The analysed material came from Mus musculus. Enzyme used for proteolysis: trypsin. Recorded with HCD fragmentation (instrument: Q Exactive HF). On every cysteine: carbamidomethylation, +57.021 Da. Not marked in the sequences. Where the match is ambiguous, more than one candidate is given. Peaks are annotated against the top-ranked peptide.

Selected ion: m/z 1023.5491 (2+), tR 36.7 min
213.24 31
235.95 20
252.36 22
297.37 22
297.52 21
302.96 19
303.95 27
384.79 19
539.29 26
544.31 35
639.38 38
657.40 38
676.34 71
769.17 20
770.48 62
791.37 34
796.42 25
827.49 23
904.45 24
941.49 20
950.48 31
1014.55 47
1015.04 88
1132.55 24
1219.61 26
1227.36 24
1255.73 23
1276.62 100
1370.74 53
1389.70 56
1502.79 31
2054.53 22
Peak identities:
1276.62 → y11
1015.04 → precursor-NH3(2+)
676.34 → y5
770.48 → b7
1389.70 → y12
1370.74 → b13
1014.55 → precursor-H2O(2+)
657.40 → b6
639.38 → b6-H2O
544.31 → b5
791.37 → y6
1502.79 → y13
950.48 → b17(2+)
539.29 → y4
1219.61 → y10
796.42 → b15-NH3(2+)
1132.55 → y9
904.45 → y7
1255.73 → b12
827.49 → b8
941.49 → b17-H2O(2+)
Candidate peptides:
1) KASEKLLGSIDIDHTQYK	0.99
Error: +2.1 ppm
Share of listed intensity explained: 78%
Cleavages seen: 10 of 17
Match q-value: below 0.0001
Observed mass: 2045.084 Da
Residues whose order the peaks leave open: K1-K5, I10-D11, T15-Y17